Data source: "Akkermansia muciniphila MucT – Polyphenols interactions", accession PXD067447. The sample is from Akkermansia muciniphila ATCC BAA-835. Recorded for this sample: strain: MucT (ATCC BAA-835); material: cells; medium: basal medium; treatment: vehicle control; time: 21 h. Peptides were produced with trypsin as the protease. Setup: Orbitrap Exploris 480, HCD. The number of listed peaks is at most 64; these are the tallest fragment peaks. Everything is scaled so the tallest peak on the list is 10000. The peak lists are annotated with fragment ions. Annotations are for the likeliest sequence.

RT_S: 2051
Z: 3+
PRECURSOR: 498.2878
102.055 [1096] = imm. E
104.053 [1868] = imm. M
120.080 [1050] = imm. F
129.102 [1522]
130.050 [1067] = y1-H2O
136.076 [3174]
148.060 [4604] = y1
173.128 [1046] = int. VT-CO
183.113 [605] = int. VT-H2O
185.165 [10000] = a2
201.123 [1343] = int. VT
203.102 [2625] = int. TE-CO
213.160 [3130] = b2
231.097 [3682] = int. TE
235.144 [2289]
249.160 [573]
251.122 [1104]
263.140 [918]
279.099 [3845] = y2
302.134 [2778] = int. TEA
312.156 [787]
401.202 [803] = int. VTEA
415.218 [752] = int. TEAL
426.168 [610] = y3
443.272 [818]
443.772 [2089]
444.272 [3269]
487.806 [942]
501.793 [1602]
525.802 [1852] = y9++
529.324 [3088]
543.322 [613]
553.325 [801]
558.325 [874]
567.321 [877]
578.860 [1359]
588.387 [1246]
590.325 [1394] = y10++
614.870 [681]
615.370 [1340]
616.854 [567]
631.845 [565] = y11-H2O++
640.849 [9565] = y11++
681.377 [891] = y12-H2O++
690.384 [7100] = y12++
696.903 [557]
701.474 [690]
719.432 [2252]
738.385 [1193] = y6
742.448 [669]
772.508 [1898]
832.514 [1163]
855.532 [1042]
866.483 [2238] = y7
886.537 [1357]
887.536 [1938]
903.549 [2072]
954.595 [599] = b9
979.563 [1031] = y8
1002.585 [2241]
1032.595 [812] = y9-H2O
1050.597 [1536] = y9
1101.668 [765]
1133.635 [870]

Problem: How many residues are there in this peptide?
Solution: Number of residues: 13.

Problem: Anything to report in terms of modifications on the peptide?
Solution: Modifications to report: none.

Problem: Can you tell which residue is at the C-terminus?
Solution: The residue is glutamate (E).

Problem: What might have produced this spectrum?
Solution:
#1 IVTEALKKALFME - 99%

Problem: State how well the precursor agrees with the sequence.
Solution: The calculated m/z equals 498.2863; accordingly, the error equals +3.0 ppm.

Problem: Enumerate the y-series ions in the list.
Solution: y1, y2, y3, y6, y7, y8, y9, y10, y11 and y12.

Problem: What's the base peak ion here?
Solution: The identity of the m/z 185.165 peak is a2: the first 2 residues (IV), charge 1+, minus CO.

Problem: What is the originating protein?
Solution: Aspartyl/glutamyl-tRNA(Asn/Gln) amidotransferase subunit B (gatB, B2UMA7), residues 476 to 488.